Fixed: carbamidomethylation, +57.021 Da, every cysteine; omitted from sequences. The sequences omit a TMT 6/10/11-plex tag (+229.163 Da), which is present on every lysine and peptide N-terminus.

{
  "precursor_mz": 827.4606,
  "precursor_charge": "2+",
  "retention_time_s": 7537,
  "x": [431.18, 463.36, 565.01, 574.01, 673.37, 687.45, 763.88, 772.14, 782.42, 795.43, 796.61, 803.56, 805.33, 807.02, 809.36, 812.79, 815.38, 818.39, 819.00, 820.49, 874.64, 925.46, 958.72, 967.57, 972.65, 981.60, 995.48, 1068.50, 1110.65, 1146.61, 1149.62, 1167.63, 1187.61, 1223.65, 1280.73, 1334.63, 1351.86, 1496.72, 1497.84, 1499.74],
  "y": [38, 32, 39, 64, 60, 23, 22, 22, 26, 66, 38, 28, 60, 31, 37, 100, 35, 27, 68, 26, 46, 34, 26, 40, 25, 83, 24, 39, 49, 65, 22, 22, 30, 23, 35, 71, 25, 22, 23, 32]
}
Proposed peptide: NSLEFFTVLAQR [0.99]
PTMs: only the fixed ones
Elemental formula: C73[13C]4H121N18[15N]O21
Calculated monoisotopic mass: 1652.9089 Da
Error: -1.4 ppm
Backbone bonds with an ion: 9 of 11
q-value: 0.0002
Protein: Guanine nucleotide-binding protein-like 3 (GNL3, Q9BVP2)
Residues: 360-371
Organism: Homo sapiens
Measured neutral mass: 1652.907 Da
Fragment annotation: 981.60 y8+, 673.37 b4+, 1110.65 y9+, 967.57 b6+, 1068.50 b7+, 431.18 b2+, 1280.73 b9+, 803.56 b5-NH3+, 818.39 precursor-H2O++, 820.49 b5+, 1351.86 b10+, 687.45 y6+, 1223.65 y10+, 1167.63 b8+, 1149.62 b8-H2O+

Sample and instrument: Sample source (organism): Homo sapiens. Recorded for this sample: fraction: 2. Protein digestion was performed with trypsin. Fragmentation was carried out by CID, with Orbitrap Fusion Lumos as the instrument. Expect fragment mass errors of up to 0.5 m/z.